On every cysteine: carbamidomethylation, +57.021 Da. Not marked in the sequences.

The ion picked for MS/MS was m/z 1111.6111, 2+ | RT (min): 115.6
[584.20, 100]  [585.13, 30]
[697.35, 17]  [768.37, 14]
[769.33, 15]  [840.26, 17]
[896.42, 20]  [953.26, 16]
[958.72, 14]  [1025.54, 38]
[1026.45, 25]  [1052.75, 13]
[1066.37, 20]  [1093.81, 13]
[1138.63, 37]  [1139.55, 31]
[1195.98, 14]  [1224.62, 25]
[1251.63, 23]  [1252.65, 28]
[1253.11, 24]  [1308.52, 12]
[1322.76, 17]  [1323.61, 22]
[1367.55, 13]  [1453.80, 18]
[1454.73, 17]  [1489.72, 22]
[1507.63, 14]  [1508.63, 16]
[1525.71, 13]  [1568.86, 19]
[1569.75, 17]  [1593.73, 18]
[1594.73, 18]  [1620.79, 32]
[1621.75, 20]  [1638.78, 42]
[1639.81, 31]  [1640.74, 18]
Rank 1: ISVGPEADMALLQEALPQVLK, 0.70 or ISVGPEADMALLEQALPQVLK, 0.20
Another sequence also explains some of the peaks.
Precursor neutral mass: 2221.208 Da
Identified fragments (top candidate):
584.20: y5
697.35: y6
768.37: y7
1025.54: y9
1138.63: y10
1251.63: y11
1322.76: y12
1453.80: y13
1568.86: y14
1639.81: y15
769.33: b8
1525.71: b15
1638.78: b16
1066.37: b11-H2O
1308.52: b13-NH3
1507.63: b15-H2O
1508.63: b15-NH3
1620.79: b16-H2O
585.13: y5 iso1
1026.45: y9 iso1
1139.55: y10 iso1
1569.75: y14 iso1
1640.74: y15 iso1

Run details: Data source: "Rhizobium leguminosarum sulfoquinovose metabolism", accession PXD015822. Organism(s): Rhizobium cf. leguminosarum. The study examines how Rhizobium leguminosarum metabolises sulfoquinovose by comparing whole-cell proteomes of cultures grown with and without sulfoquinovose. Five biological replicates per growth condition were analysed by label-free quantification. The proteins were cleaved with trypsin. Data were collected with CID fragmentation on LTQ Orbitrap Elite. MS2 resolution: low (0.5 m/z tolerance).